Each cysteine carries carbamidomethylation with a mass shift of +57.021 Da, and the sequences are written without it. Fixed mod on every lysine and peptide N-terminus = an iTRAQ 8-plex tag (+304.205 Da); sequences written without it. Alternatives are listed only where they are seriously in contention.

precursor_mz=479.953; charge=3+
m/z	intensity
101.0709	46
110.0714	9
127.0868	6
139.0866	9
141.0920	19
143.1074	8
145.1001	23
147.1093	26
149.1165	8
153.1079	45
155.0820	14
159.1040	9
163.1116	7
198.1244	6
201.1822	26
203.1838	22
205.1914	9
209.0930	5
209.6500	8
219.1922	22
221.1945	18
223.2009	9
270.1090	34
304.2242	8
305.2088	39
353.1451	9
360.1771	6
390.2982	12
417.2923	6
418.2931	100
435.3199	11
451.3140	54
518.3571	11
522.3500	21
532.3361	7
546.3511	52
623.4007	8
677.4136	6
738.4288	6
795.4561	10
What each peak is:
y1: 451.3140
y2: 522.3500
y3: 623.4007
y4: 738.4288
y5: 795.4561
b1: 418.2931
b2: 546.3511
a1: 390.2982
a2: 518.3571
internal-PGD: 270.1090
immonium Q: 101.0709
tag ion: 305.2088
Ranked matches:
- LQPGDTAK (99%)
Chemical formula: C49[13C]14H108N16[15N]2O19 | Share of listed intensity explained: 52% | Bond coverage: 7 of 7 | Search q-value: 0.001 | Protein: Pre-mRNA-processing factor 6 (PRPF6, A0A8C2NRB5) | Neutral mass: 1436.837 Da

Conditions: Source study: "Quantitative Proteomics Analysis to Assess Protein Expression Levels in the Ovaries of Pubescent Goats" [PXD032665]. The specimen is from Capra hircus. Conditions of this sample: strain: Anhui white goat; material: ovary; itraq mix: prepubertal and pubertal ovaries. Enzymatic digestion was performed using trypsin. Spectra from Q Exactive HF.